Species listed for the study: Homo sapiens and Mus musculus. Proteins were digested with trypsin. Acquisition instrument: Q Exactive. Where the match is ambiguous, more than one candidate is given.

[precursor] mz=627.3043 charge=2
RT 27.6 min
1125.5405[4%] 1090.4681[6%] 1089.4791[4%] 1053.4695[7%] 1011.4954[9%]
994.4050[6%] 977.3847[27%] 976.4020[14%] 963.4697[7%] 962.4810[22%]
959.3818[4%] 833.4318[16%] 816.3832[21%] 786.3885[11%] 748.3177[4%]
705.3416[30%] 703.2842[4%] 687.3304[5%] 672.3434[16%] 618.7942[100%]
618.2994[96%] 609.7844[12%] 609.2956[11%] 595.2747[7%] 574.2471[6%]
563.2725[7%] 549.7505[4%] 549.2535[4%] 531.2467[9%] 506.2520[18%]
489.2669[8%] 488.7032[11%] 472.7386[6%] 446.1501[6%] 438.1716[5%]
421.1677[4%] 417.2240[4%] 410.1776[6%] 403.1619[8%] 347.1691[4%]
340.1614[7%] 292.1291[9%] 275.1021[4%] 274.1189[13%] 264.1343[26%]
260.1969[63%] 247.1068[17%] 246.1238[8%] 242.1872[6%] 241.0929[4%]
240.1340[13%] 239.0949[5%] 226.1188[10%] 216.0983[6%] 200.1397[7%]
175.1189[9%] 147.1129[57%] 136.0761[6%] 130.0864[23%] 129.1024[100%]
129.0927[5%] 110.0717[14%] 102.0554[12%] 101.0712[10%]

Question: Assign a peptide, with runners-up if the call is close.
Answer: QYEKSENDLK
Est. probability: 99%

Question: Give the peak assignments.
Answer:
101.0712 a1
102.0554 Imm-E
129.1024 y1-H2O
130.0864 y1-NH3
136.0761 Imm-Y
147.1129 y1
242.1872 y2-H2O
260.1969 y2
264.1343 a2
274.1189 b2-H2O
275.1021 b2-NH3
292.1291 b2
403.1619 b3-H2O
417.2240 y7++
421.1677 b3
446.1501 int SEND
472.7386 y8-H2O++
488.7032 b8-H2O++
489.2669 y4
563.2725 y9++
618.2994 y5
618.7942 precursor-NH3++
687.3304 y6-H2O
705.3416 y6
748.3177 b6-NH3
833.4318 y7
962.4810 y8
976.4020 b8-H2O
977.3847 b8-NH3
994.4050 b8
1089.4791 b9-H2O
1090.4681 b9-NH3
1125.5405 y9

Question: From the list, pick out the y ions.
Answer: y1, y2, y4, y5, y6, y7, y8 and y9.

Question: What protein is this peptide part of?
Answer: 26S proteasome regulatory subunit 10B (PSMC6, P62333, Homo sapiens), residues 39 to 48; it is shared, with other genes numbering 1.